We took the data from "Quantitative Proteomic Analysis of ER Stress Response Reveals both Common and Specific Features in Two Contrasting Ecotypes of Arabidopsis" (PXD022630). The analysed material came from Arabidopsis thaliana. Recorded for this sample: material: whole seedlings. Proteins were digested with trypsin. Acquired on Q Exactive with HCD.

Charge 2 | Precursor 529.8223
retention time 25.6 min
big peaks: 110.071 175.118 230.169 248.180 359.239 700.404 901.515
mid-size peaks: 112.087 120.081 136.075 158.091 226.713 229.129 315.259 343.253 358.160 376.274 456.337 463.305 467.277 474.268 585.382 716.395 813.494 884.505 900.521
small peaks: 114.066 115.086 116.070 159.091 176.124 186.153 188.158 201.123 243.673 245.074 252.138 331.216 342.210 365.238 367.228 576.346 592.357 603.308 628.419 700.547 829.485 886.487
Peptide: [+229.1629]-LIEDLAR [about even] / [+229.1629]-LLEDLAR [about even]
The sequence fits with Ile and with Leu.
Peak identities (top candidate): {"b4": 700.404, "y1": 175.118, "cleaved tag": 230.169, "y3": 359.239, "b1": 343.253, "y1-17": 158.091, "a1": 315.259, "b5": 813.494, "y2-17": 229.129, "b3": 585.382, "b2": 456.337, "y6": 716.395, "y4": 474.268, "R-17 immonium": 112.087, "int. IED": 358.160, "y5": 603.308, "y1 iso1": 176.124, "y3-17": 342.210, "int. ED": 245.074}